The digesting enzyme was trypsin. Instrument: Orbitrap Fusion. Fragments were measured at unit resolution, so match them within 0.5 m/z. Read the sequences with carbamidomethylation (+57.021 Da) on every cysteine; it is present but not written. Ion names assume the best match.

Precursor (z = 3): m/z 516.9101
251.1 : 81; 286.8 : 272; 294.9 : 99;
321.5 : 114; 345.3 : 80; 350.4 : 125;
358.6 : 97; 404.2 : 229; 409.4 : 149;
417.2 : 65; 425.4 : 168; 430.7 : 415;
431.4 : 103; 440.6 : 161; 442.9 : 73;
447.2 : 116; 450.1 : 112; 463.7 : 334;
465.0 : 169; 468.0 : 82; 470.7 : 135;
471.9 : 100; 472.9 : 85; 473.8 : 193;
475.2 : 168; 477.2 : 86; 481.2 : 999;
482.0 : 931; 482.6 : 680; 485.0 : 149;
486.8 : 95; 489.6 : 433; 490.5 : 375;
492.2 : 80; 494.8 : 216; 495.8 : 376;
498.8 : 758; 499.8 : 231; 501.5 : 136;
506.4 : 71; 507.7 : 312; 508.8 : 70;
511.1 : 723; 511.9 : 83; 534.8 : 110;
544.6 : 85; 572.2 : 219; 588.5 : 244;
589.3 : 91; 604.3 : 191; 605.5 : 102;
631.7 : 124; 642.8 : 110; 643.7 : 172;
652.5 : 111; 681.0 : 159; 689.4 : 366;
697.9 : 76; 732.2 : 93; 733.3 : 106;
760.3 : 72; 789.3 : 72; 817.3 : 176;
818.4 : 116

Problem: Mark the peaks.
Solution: 286.8 [b5++], 345.3 [y5++], 404.2 [b3], 409.4 [y7++], 425.4 [y3], 430.7 [b8++], 481.2 [b9++], 489.6 [y8++], 511.1 [precursor-H2O+++], 572.2 [b5], 588.5 [y4], 589.3 [y4 isotope], 689.4 [y5], 732.2 [b6], 760.3 [y6], 789.3 [b7], 817.3 [y7], 818.4 [y7 isotope]

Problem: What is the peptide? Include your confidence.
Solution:
1. RSCPACGATYHIR	firm

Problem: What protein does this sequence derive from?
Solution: Adenylate kinase (adk, A0AAC9QT25), residues 128 to 140.

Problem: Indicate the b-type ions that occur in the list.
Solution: b3, b5, b6, b7, b8 and b9.